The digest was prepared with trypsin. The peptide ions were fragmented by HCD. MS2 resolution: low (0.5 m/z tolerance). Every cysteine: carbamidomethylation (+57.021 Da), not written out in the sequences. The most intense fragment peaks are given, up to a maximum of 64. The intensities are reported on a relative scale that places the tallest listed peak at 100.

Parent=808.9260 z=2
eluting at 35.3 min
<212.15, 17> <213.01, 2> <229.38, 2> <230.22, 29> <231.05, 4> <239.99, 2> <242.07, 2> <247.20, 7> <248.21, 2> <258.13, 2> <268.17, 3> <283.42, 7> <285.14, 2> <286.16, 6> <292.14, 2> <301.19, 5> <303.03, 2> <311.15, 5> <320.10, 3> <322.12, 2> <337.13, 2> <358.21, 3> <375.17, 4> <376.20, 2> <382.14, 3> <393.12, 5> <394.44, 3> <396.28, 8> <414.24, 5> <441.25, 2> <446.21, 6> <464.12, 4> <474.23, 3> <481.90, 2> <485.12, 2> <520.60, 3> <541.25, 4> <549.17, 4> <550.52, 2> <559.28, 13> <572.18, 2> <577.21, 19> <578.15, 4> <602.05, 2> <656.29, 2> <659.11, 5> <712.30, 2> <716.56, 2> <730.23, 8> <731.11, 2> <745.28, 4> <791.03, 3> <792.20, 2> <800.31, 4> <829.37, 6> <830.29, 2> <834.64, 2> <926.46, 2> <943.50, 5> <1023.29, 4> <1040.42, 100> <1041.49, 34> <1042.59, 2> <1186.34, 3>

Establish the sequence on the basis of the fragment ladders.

The precursor sits at m/z 808.9260 with charge 2+, so the neutral mass is 1615.837 Da.

y ladder, starting at 19.018 for water plus a proton, read from the C-terminus:
y2 322.12: +303.10 = possibly F + R, or M(+15.99) + R (order not shown)
y3 485.12: +163.00 = Y
y4 572.18: +87.06 = S
y5 659.11: +86.93 = S
y6 730.23: +71.12 = A
y7 829.37: +99.14 = V
y8 943.50: +114.13 = N
y9 1040.42: +96.92 = P
From: last y ion; to: whole peptide (MH+); difference: 576.42 = an open gap

b series | from N-terminus | start H+ (1.007):
b ion 286.16: +285.15 = possibly E + R, or V + W (order not shown)
b ion 414.24: +128.08 = K/Q
b ion 577.21: +162.97 = Y

Together the steps give (285.15 Da)(K/Q)YPNVASSY(303.10 Da), with each open stretch written as its mass.

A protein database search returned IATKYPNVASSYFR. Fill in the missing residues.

IAT weighs 285.169, for the gap of 285.15.
FR weighs 303.170, for the gap of 303.10.
The peptide's calculated mass is 1615.836 Da.

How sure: confident
What each peak is:
* 322.12 = y2+
* 485.12 = y3+
* 572.18 = y4+
* 659.11 = y5+
* 730.23 = y6+
* 829.37 = y7+
* 943.50 = y8+
* 1040.42 = y9+
* 286.16 = b3+
* 414.24 = b4+
* 577.21 = b5+
* 268.17 = b3-H2O+
* 396.28 = b4-H2O+
* 559.28 = b5-H2O+
* 258.13 = a3+
* 549.17 = a5+
* 578.15 = b5+ M+1
* 731.11 = y6+ M+1
* 830.29 = y7+ M+1
* 1041.49 = y9+ M+1